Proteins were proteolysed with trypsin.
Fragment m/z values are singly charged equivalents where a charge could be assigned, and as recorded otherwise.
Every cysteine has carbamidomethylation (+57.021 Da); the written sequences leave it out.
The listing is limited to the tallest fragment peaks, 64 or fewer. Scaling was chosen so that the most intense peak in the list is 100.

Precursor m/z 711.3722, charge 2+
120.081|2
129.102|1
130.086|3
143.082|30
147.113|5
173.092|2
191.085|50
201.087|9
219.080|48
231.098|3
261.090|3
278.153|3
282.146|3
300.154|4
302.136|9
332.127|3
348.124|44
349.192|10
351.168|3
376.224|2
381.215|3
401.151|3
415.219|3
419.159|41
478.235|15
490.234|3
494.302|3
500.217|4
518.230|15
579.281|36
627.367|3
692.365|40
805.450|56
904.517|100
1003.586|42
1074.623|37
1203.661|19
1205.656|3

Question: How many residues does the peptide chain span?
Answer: A total of 13 residues.

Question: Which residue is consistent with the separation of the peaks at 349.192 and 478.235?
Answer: Taking the difference yields 129.043, in agreement with glutamate (E), residue mass 129.043.

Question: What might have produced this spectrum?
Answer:
- SMEAVVLLTEAMK 0.99

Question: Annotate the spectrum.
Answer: 129.102 is y1-H2O; 130.086 is y1-NH3; 147.113 is y1; 173.092 is int(EA-CO); 191.085 is a2; 201.087 is int(EA); 219.080 is b2; 231.098 is int(TE); 261.090 is int(ME); 278.153 is y2; 282.146 is int(EAV-H2O); 300.154 is int(EAV); 302.136 is int(TEA); 332.127 is int(MEA); 348.124 is b3; 349.192 is y3; 401.151 is b4-H2O; 415.219 is int(LTEA); 419.159 is b4; 478.235 is y4; 490.234 is a5; 500.217 is b5-H2O; 518.230 is b5; 579.281 is y5; 692.365 is y6; 805.450 is y7; 904.517 is y8; 1003.586 is y9; 1074.623 is y10; 1203.661 is y11

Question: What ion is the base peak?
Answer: That's y8 at m/z 904.517, in other words the last 8 residues (VLLTEAMK), charge 1+.

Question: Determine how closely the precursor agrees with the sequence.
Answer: With a calculated m/z of 711.3726, the error comes to -0.5 ppm.